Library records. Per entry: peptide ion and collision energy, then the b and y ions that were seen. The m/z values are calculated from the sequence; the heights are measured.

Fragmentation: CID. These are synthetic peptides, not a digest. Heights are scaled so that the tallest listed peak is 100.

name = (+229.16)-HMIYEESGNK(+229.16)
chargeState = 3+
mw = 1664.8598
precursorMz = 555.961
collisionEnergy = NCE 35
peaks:
245.66   1 [y2^2]
274.17   1 [y3^2]
306.18   3 [b3^2]
317.69   7 [y4^2]
367.23   5 [b1]
376.28   24 [y1]
382.21   3 [y5^2]
387.71   13 [b4^2]
446.73   4 [y6^2]
452.23   38 [b5^2]
490.32   31 [y2]
498.27   9 [b2]
516.75   100 [b6^2]
528.26   12 [y7^2]
547.34   58 [y3]
560.27   5 [b7^2]
588.78   19 [b8^2]
611.35   32 [b3]
634.37   32 [y4]
645.80   26 [b9^2]
650.33   4 [y9^2]
763.41   8 [y5]
774.42   17 [b4]
892.46   3 [y6]
903.46   8 [b5]
1032.50   5 [b6]

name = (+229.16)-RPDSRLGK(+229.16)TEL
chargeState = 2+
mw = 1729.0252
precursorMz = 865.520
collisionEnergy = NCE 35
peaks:
386.27   17 [b1]
483.32   1 [b2]
506.30   1 [b7^2]
566.85   4 [y8^2]
598.35   100 [b3]
624.36   2 [y9^2]
672.89   2 [y10^2]
685.38   6 [b4]
719.45   3 [y4]
735.45   23 [b9^2]
776.47   6 [y5]
799.97   66 [b10^2]
841.48   9 [b5]
889.56   6 [y6]
954.57   1 [b6]
1045.66   2 [y7]
1132.69   93 [y8]
1344.77   18 [y10]

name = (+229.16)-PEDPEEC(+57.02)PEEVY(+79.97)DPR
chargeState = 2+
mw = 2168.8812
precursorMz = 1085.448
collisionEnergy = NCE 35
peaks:
456.27   6 [b2]
571.29   96 [b3]
630.23   4 [y4]
729.30   6 [y5]
797.39   7 [b5]
800.31   1 [y12^2]
857.82   2 [y13^2]
858.34   2 [y6]
926.43   20 [b6]
987.38   9 [y7]
1183.51   2 [b8]
1244.47   5 [y9]
1312.56   8 [b9]
1373.51   1 [y10]
1441.60   8 [b10]
1502.55   5 [y11]
1540.67   6 [b11]
1599.60   63 [y12]
1714.63   5 [y13]
1783.70   1 [b12]
1898.72   100 [b13]
1995.78   2 [b14]

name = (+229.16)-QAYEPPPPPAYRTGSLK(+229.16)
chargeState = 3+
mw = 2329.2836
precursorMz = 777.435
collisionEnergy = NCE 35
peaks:
358.23   10 [b1]
376.28   3 [y1]
429.27   12 [b2]
489.36   1 [y2]
576.39   1 [y3]
592.33   15 [b3]
611.36   3 [y9^2]
633.41   3 [y4]
659.89   10 [y10^2]
708.41   30 [y11^2]
721.37   69 [b4]
734.46   7 [y5]
756.94   25 [y12^2]
798.92   2 [b12^2]
805.47   100 [y13^2]
818.42   5 [b5]
849.45   1 [b13^2]
869.99   9 [y14^2]
915.48   2 [b6]
921.47   1 [b15^2]
951.52   9 [y15^2]
978.01   2 [b16^2]
987.04   18 [y16^2]
1221.72   3 [y9]
1318.77   5 [y10]
1415.82   5 [y11]
1512.87   2 [y12]
1609.93   2 [y13]

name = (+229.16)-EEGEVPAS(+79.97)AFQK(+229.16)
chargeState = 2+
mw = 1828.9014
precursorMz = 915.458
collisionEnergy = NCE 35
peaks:
359.21   6 [b1]
376.28   34 [y1]
488.26   13 [b2]
504.33   6 [y2]
529.27   3 [y7^2]
545.28   4 [b3]
643.32   3 [y9^2]
651.40   9 [y3]
671.83   10 [y10^2]
674.32   46 [b4]
722.44   27 [y4]
736.36   4 [y11^2]
773.39   100 [b5]
870.44   14 [b6]
889.44   11 [y5]
941.48   8 [b7]
960.48   41 [y6]
1057.53   41 [y7]
1156.60   7 [y8]
1179.51   1 [b9]
1285.64   2 [y9]
1326.58   3 [b10]
1342.66   9 [y10]
1454.64   7 [b11]
1471.70   2 [y11]

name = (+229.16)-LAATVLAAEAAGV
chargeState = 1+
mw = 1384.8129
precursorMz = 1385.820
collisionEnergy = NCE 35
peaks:
414.29   4 [b2]
485.33   8 [b3]
586.38   19 [b4]
685.44   37 [b5]
798.53   58 [b6]
869.57   72 [b7]
940.60   58 [b8]
1069.65   90 [b9]
1140.68   100 [b10]
1211.72   96 [b11]
1268.74   36 [b12]

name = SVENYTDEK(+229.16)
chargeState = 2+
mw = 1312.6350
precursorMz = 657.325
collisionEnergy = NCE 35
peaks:
316.15   4 [b3]
361.20   2 [y4^2]
376.28   39 [y1]
430.19   9 [b4]
442.73   2 [y5^2]
499.75   7 [y6^2]
505.32   37 [y2]
564.27   35 [y7^2]
593.26   39 [b5]
613.81   7 [y8^2]
620.35   48 [y3]
694.30   7 [b6]
721.39   100 [y4]
809.33   9 [b7]
884.46   24 [y5]
938.37   11 [b8]
998.50   22 [y6]
1127.54   7 [y7]

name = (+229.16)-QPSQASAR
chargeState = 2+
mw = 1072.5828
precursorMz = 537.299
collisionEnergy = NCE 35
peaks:
175.12   10 [y1]
246.16   1 [y2]
358.23   50 [b1]
358.69   8 [y7^2]
404.23   2 [y4]
455.28   1 [b2]
542.31   2 [b3]
619.32   2 [y6]
670.37   8 [b4]
716.37   100 [y7]
741.41   11 [b5]
828.44   10 [b6]
899.48   13 [b7]

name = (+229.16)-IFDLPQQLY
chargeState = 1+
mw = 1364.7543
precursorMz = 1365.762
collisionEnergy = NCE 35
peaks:
490.32   7 [b2]
605.35   100 [b3]
648.34   8 [y5]
718.43   86 [b4]
761.42   7 [y6]
815.49   4 [b5]
943.55   16 [b6]
1023.51   5 [y8]
1071.60   62 [b7]
1184.69   98 [b8]

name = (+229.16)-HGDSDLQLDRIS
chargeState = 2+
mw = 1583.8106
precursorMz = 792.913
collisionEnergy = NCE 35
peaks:
367.23   12 [b1]
375.24   26 [y3]
424.25   2 [b2]
427.71   2 [b6^2]
490.26   4 [y4]
491.74   7 [b7^2]
539.28   80 [b3]
548.29   3 [b8^2]
603.35   5 [y5]
605.80   9 [b9^2]
609.80   1 [y11^2]
626.31   25 [b4]
683.85   60 [b10^2]
731.40   14 [y6]
740.39   68 [b11^2]
741.34   100 [b5]
844.49   82 [y7]
854.42   7 [b6]
959.52   4 [y8]
982.48   12 [b7]
1046.55   71 [y9]
1095.56   6 [b8]
1161.57   5 [y10]
1210.59   38 [b9]
1218.60   24 [y11]

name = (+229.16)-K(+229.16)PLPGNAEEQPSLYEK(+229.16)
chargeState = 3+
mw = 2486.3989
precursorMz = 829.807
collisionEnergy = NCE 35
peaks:
376.28   6 [y1]
399.29   4 [b3^2]
483.28   8 [y6^2]
505.32   9 [y2]
533.34   6 [b6^2]
568.86   6 [b7^2]
587.43   11 [b1]
633.38   25 [b8^2]
668.38   20 [y3]
684.48   3 [b2]
697.91   34 [b9^2]
761.94   100 [b10^2]
781.47   6 [y4]
797.56   11 [b3]
810.46   2 [b11^2]
845.93   5 [y13^2]
853.98   6 [b12^2]
868.50   7 [y5]
902.47   2 [y14^2]
910.52   7 [b13^2]
951.00   2 [y15^2]
951.64   2 [b5]
965.55   62 [y6]
992.05   5 [b14^2]
1056.57   6 [b15^2]
1065.68   2 [b6]
1093.61   5 [y7]
1136.72   2 [b7]
1222.65   4 [y8]
1265.76   3 [b8]
1351.69   1 [y9]
1394.80   4 [b9]
1522.86   6 [b10]

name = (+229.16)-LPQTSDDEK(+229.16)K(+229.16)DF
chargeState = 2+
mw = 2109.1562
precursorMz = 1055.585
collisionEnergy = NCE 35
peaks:
343.25   9 [b1]
568.37   2 [b3]
620.35   4 [y6^2]
638.37   2 [y3]
669.41   2 [b4]
756.45   2 [b5]
771.91   2 [y9^2]
871.47   16 [b6]
884.46   70 [y11^2]
915.53   9 [b10^2]
973.05   100 [b11^2]
986.50   20 [b7]
995.63   7 [y4]
1115.54   5 [b8]
1124.67   18 [y5]
1239.70   16 [y6]
1354.73   2 [y7]
1441.76   3 [y8]
1472.80   2 [b9]
1542.81   2 [y9]
1767.92   21 [y11]

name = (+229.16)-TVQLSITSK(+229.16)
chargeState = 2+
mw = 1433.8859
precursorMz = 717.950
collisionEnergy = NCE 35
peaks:
331.22   29 [b1]
376.28   23 [y1]
430.29   37 [b2]
463.31   38 [y2]
558.34   78 [b3]
564.36   73 [y3]
671.43   55 [b4]
677.44   37 [y4]
758.46   39 [b5]
764.47   100 [y5]
871.55   27 [b6]
877.56   59 [y6]
972.59   21 [b7]
1005.61   50 [y7]
1059.62   8 [b8]
1104.68   38 [y8]

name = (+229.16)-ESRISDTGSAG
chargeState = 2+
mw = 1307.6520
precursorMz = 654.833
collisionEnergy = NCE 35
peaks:
359.21   6 [b1]
401.73   3 [b5^2]
446.24   2 [b2]
459.25   100 [b6^2]
507.20   1 [y6]
509.77   4 [b7^2]
538.28   6 [b8^2]
581.80   28 [b9^2]
594.24   3 [y7]
602.35   5 [b3]
617.32   23 [b10^2]
715.43   1 [b4]
802.46   1 [b5]
863.42   1 [y9]
917.49   4 [b6]
950.45   10 [y10]
1075.56   2 [b8]
1162.59   1 [b9]